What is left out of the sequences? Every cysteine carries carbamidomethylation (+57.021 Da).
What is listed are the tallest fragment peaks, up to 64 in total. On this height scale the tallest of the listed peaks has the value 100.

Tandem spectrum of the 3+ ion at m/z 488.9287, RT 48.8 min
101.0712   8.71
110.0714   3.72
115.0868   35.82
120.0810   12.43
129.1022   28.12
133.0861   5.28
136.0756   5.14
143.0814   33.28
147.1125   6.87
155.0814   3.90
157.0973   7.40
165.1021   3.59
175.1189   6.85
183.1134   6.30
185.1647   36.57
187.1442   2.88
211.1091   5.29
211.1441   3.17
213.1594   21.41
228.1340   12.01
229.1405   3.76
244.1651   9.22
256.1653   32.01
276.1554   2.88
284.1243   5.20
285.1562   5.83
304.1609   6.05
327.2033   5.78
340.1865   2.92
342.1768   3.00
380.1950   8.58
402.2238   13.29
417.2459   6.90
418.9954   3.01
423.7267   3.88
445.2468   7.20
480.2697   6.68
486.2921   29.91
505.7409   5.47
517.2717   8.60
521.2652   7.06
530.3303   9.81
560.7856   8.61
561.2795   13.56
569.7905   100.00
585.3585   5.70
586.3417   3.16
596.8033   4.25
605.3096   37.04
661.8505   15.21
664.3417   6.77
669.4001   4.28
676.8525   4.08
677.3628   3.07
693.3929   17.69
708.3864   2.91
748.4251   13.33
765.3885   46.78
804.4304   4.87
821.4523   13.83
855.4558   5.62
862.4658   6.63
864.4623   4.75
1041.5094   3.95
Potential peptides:
1. (+43.01)-VLAPGEFGNHRPK (0.99)
PTMs: carbamylation on the N-terminus; Molecular formula: C65H101N21O18; Monoisotopic mass: 1463.7633 Da; Share of listed intensity explained: 49%; Bonds covered: 8 of 12; Source protein: BMP-2-inducible protein kinase (BMP2K, Q9NSY1); Species: Homo sapiens; Precursor neutral mass: 1463.764 Da
Peaks accounted for: [(110.0714, "imm(H)"), (115.0868, "a1+"), (120.0810, "imm(F)"), (129.1022, "y1-H2O+"), (143.0814, "b1+"), (147.1125, "y1+"), (155.0814, "internal PG"), (244.1651, "y2+"), (256.1653, "b2+"), (284.1243, "internal PGE"), (327.2033, "b3+"), (380.1950, "y10+++"), (521.2652, "y9++"), (560.7856, "y10-H2O++"), (561.2795, "y10-NH3++"), (569.7905, "y10++"), (605.3096, "y11++"), (661.8505, "y12++"), (708.3864, "y6+"), (855.4558, "y7+")]

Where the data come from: This sample is of Homo sapiens origin. The sample: strain: U2OS; treatment: untreated; time: 0 h; extract: His10-SUMO-2 conjugate purification (denaturing). The peptides come from proteins digested with trypsin. MS2 fragmentation method: HCD.